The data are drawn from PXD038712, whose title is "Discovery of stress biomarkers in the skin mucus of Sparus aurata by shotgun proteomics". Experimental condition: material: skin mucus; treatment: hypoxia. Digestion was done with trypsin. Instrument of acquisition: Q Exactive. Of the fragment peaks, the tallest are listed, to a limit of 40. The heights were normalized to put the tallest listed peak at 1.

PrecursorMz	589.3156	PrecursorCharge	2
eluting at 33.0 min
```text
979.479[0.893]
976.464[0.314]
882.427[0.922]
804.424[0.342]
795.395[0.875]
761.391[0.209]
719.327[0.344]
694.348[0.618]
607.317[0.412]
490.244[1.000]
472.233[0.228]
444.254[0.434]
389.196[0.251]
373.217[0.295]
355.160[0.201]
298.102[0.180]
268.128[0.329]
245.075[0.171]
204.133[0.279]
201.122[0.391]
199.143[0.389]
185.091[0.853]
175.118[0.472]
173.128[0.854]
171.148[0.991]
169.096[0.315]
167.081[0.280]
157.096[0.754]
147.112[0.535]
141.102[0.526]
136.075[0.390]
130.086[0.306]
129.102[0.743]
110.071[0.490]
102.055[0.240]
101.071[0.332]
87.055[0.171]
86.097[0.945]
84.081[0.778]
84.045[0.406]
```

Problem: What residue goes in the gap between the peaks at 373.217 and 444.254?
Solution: A difference of 71.037 is observed; it matches alanine (A), residue mass 71.037.

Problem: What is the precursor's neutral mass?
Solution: Result 1176.617 Da; calc: (m/z − 1.00728) × 2.

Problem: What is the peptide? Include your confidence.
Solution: VVPSTSYAPTR, probability 0.99

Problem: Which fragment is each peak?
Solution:
- imm(Y), 136.075
- int AP-CO, 141.102
- int PS-CO, 157.096
- int PS-H2O, 167.081
- int AP, 169.096
- a2, 171.148
- y1, 175.118
- int PS, 185.091
- b2, 199.143
- y3, 373.217
- y7-H2O(2+), 389.196
- y4, 444.254
- y9(2+), 490.244
- y5, 607.317
- y6, 694.348
- y7, 795.395
- y8, 882.427
- y9, 979.479

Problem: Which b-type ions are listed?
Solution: b2.

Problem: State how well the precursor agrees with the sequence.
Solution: The error is +2.3 ppm, given a calculated m/z of 589.3142.

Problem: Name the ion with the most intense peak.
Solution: The peak at m/z 490.244 is y9(2+): the last 9 residues (PSTSYAPTR), charge 2+.